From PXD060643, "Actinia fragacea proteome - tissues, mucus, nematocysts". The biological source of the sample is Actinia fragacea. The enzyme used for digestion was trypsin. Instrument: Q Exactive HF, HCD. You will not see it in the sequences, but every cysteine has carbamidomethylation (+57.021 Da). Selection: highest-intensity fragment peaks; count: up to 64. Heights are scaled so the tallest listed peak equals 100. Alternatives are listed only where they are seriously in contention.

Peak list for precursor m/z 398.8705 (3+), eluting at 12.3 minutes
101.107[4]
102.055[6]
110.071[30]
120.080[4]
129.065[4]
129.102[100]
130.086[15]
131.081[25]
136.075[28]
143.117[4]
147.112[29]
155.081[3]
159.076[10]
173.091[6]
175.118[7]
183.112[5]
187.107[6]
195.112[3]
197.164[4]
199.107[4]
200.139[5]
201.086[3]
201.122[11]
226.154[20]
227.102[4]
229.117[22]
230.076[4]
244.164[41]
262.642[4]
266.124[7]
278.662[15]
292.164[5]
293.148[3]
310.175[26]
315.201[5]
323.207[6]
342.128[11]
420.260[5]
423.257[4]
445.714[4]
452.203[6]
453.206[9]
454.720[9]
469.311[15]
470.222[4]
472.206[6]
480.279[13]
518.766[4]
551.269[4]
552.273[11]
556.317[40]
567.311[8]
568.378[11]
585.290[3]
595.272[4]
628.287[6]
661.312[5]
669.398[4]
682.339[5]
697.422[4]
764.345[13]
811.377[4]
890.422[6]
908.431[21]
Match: SAKPEDSGIYK
Assignment confidence: 0.99
Competing matches: -
Modified residues: none
Chemical formula: C52H83N13O19
Monoisotopic mass: 1193.5928 Da
Precursor error: -2.6 ppm
Matched intensity: 49%
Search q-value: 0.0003
Neutral mass: 1193.590 Da
Residues the ladder does not order: S1-A2
Marked peaks:
101.107[4] immonium K
102.055[6] immonium E
110.071[30] unknown
120.080[4] unknown
129.065[4] unknown
129.102[100] y1-H2O
130.086[15] y1-NH3
131.081[25] a2
136.075[28] immonium Y
143.117[4] unknown
147.112[29] y1
155.081[3] unknown
159.076[10] b2
173.091[6] unknown
175.118[7] unknown
183.112[5] unknown
187.107[6] unknown
195.112[3] unknown
197.164[4] unknown
199.107[4] unknown
200.139[5] unknown
201.086[3] unknown
201.122[11] unknown
226.154[20] unknown
227.102[4] unknown
229.117[22] unknown
230.076[4] unknown
244.164[41] unknown
262.642[4] unknown
266.124[7] unknown
278.662[15] unknown
292.164[5] y2-H2O
293.148[3] y2-NH3
310.175[26] y2
315.201[5] unknown
323.207[6] unknown
342.128[11] int(PED)
420.260[5] unknown
423.257[4] y3
445.714[4] y8-H2O 2+
452.203[6] unknown
453.206[9] unknown
454.720[9] y8 2+
469.311[15] unknown
470.222[4] int(KPED)
472.206[6] unknown
480.279[13] y4
518.766[4] y9 2+
551.269[4] unknown
552.273[11] unknown
556.317[40] unknown
567.311[8] y5
568.378[11] unknown
585.290[3] unknown
595.272[4] unknown
628.287[6] b6
661.312[5] unknown
669.398[4] unknown
682.339[5] y6
697.422[4] unknown
764.345[13] unknown
811.377[4] y7
890.422[6] y8-H2O
908.431[21] y8